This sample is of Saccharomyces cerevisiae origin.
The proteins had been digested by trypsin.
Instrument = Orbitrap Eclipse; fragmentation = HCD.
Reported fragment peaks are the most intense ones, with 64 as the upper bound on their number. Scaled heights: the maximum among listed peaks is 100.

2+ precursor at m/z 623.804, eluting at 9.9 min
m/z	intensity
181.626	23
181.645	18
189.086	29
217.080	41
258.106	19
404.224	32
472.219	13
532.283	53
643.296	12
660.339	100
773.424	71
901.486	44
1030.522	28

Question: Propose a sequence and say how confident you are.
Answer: SEEQLQQGATR
Reliability: 0.99
Other contenders: nothing close

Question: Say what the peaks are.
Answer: 189.086: a2 | 217.080: b2 | 258.106: int. EQ | 404.224: y4 | 532.283: y5 | 660.339: y6 | 773.424: y7 | 901.486: y8 | 1030.522: y9

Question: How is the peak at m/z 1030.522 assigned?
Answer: Assignment for m/z 1030.522: y9, i.e. the last 9 residues (EQLQQGATR), charge 1+.